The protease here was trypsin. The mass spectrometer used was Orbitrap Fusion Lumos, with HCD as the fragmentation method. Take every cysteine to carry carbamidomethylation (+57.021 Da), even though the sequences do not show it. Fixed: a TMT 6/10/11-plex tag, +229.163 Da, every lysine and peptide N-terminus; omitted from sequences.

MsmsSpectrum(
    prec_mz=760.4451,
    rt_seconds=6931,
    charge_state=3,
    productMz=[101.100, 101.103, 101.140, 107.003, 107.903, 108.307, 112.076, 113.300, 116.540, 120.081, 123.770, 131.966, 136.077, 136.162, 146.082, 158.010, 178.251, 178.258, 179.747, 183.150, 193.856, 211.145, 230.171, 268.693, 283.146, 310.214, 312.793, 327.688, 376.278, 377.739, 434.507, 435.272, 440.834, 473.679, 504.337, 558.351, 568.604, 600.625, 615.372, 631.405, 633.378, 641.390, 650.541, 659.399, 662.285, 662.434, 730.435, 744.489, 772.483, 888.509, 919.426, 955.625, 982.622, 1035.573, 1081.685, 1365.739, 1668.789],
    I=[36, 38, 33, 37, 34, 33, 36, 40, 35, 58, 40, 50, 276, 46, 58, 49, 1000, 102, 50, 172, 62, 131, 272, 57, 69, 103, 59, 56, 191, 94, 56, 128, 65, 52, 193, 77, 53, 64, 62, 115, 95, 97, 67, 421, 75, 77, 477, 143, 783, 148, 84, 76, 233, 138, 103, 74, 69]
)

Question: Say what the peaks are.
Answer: b6 772.483, y4 730.435, b5 659.399, immonium Y 136.077, whole tag 230.171, b8 982.622, y2 504.337, y1 376.278, int(LP-CO) 183.150, y6 888.509, a6 744.489, y7 1035.573, int(LP) 211.145, a5 631.405, b9 1081.685, int(PIV) 310.214, b5-H2O 641.390, y3 633.378, b4 558.351, y3-H2O 615.372, immonium F 120.081

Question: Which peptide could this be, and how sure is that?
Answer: TGIGTLPIVYFGTPEQK
Confidence in the match: confident, 99%